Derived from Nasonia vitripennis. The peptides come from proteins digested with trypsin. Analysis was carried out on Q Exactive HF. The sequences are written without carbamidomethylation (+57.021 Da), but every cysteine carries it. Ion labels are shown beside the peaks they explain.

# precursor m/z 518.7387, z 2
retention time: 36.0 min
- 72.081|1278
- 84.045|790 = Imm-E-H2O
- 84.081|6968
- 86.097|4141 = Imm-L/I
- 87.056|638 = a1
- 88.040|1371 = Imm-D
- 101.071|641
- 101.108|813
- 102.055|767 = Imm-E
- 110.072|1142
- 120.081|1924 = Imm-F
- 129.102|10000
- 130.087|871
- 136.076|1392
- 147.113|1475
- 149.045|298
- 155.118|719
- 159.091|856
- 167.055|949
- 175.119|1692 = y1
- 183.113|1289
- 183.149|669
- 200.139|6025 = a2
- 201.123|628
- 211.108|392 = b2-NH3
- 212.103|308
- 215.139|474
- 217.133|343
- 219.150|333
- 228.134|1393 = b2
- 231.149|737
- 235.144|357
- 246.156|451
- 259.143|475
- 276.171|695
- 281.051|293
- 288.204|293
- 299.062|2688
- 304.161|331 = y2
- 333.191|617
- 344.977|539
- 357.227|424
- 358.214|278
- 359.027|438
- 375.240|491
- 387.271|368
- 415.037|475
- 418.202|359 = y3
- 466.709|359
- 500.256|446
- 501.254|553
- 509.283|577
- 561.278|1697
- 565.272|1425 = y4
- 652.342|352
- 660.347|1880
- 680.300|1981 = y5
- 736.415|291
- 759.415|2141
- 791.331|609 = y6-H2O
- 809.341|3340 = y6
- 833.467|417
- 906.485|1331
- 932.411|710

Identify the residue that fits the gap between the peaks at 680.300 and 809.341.
Observed 129.041, residue mass 129.043, matched to glutamate (E).

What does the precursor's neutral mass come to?
In daltons, 1035.463, from (m/z − 1.00728) × 2.

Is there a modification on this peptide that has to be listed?
Negative.

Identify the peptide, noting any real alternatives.
NLEDFNER
Reliability: 0.99
Likely interfering peptide: KFVVGGNWK, charge 2, m/z 517.79; its peaks: 147.113 -> y1; 276.171 -> b2; 333.191 -> y2; 375.240 -> b3; 561.278 -> y5; 660.347 -> y6; 759.415 -> y7; 906.485 -> y8